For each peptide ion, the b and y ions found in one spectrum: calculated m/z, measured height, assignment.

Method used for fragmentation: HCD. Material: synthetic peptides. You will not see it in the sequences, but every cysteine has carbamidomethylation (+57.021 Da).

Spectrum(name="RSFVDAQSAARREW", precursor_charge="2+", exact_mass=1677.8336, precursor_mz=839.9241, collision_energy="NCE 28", ions={
    490.241: (99, "y3"),
    537.776: (63, "y9(2+)"),
    595.307: (24, "b11(2+)"),
    605.304: (813, "b5"),
    673.358: (999, "b12(2+)"),
    717.379: (22, "y5"),
    737.879: (861, "b13(2+)"),
    761.873: (139, "y13(2+)"),
    804.400: (31, "b7"),
    1003.507: (15, "y8"),
    1033.506: (18, "b10"),
    1074.544: (460, "y9"),
    1189.607: (45, "b11"),
    1435.708: (14, "y12"),
    1522.740: (17, "y13")
})

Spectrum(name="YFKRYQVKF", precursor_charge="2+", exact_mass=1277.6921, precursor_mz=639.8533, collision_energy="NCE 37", ions={
    166.086: (448, "y1"),
    294.181: (638, "y2"),
    595.335: (362, "b4"),
    758.398: (243, "b5"),
    886.457: (999, "b6"),
    968.568: (294, "y7"),
    985.525: (434, "b7"),
    1115.636: (277, "y8")
})

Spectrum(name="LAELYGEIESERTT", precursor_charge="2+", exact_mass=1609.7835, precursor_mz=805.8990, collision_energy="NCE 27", ions={
    120.066: (5, "y1"),
    185.128: (394, "b2"),
    221.113: (27, "y2"),
    314.171: (899, "b3"),
    377.214: (105, "y3"),
    418.211: (4, "y7(2+)"),
    427.255: (347, "b4"),
    482.733: (2, "y8(2+)"),
    506.257: (77, "y4"),
    590.318: (160, "b5"),
    592.775: (70, "y10(2+)"),
    593.289: (304, "y5"),
    647.340: (41, "b6"),
    649.317: (44, "y11(2+)"),
    695.846: (31, "b12(2+)"),
    713.838: (46, "y12(2+)"),
    722.332: (377, "y6"),
    746.370: (24, "b13(2+)"),
    776.383: (109, "b7"),
    835.416: (317, "y7"),
    889.467: (47, "b8"),
    964.458: (170, "y8"),
    1018.509: (25, "b9"),
    1021.480: (999, "y9"),
    1105.541: (5, "b10"),
    1184.543: (659, "y10"),
    1234.584: (4, "b11"),
    1297.627: (164, "y11"),
    1390.685: (15, "b12"),
    1426.670: (59, "y12"),
    1497.707: (16, "y13")
})

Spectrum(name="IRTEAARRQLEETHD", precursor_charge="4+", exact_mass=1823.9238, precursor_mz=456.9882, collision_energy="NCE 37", ions={
    134.045: (457, "y1"),
    270.192: (85, "b2"),
    271.104: (313, "y2"),
    318.858: (125, "b8(3+)"),
    361.544: (54, "b9(3+)"),
    371.240: (57, "b3"),
    372.151: (110, "y3"),
    399.239: (115, "b10(3+)"),
    442.253: (402, "b11(3+)"),
    485.267: (999, "b12(3+)"),
    500.283: (346, "b4"),
    518.950: (728, "b13(3+)"),
    571.320: (96, "b5"),
    630.237: (55, "y5"),
    727.397: (84, "b12(2+)")
})

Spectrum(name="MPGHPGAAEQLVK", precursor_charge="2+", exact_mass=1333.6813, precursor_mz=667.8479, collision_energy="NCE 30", ions={
    147.113: (171, "y1"),
    229.101: (21, "b2"),
    246.181: (106, "y2"),
    359.265: (39, "y3"),
    423.181: (438, "b4"),
    456.761: (26, "y9(2+)"),
    487.324: (48, "y4"),
    488.719: (123, "b10(2+)"),
    525.291: (90, "y10(2+)"),
    545.261: (54, "b11(2+)"),
    553.801: (52, "y11(2+)"),
    602.328: (183, "y12(2+)"),
    815.462: (51, "y8"),
    848.372: (52, "b9"),
    912.515: (999, "y9"),
    976.431: (132, "b10"),
    1049.574: (15, "y10"),
    1089.515: (91, "b11"),
    1106.595: (58, "y11"),
    1188.583: (62, "b12"),
    1203.648: (19, "y12")
})

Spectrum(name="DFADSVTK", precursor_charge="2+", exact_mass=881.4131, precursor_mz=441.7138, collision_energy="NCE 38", ions={
    147.113: (270, "y1"),
    248.160: (999, "y2"),
    263.103: (178, "b2"),
    334.140: (21, "b3"),
    347.229: (111, "y3"),
    434.261: (241, "y4"),
    449.167: (2, "b4"),
    536.199: (2, "b5"),
    549.288: (163, "y5"),
    620.325: (314, "y6"),
    767.393: (4, "y7")
})

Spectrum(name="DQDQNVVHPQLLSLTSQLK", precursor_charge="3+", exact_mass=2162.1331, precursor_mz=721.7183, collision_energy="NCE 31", ions={
    147.113: (152, "y1"),
    244.093: (535, "b2"),
    260.197: (128, "y2"),
    359.120: (155, "b3"),
    475.287: (73, "y4"),
    576.335: (88, "y5"),
    601.221: (44, "b5"),
    614.369: (213, "y11(2+)"),
    682.898: (215, "y12(2+)"),
    689.419: (96, "y6"),
    700.290: (51, "b6"),
    732.433: (170, "y13(2+)"),
    776.451: (233, "y7"),
    781.967: (166, "y14(2+)"),
    838.988: (427, "y15(2+)"),
    889.535: (115, "y8"),
    903.018: (233, "y16(2+)"),
    960.531: (999, "y17(2+)"),
    1227.731: (381, "y11"),
    1364.790: (83, "y12")
})

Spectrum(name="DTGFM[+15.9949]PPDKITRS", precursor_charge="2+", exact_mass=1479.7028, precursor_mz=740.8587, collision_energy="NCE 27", ions={
    106.050: (4, "y1"),
    217.082: (33, "b2"),
    262.151: (14, "y2"),
    274.103: (68, "b3"),
    363.199: (53, "y3"),
    408.732: (19, "y7(2+)"),
    421.172: (236, "b4"),
    457.259: (336, "y8(2+)"),
    476.283: (36, "y4"),
    530.776: (228, "y9(2+)"),
    568.207: (246, "b5"),
    604.311: (47, "y10(2+)"),
    604.378: (76, "y5"),
    610.287: (8, "b11(2+)"),
    632.821: (213, "y11(2+)"),
    683.345: (301, "y12(2+)"),
    688.337: (81, "b12(2+)"),
    719.405: (30, "y6"),
    816.457: (114, "y7"),
    877.340: (13, "b8"),
    913.510: (999, "y8"),
    1060.546: (98, "y9"),
    1118.519: (16, "b10"),
    1264.635: (9, "y11")
})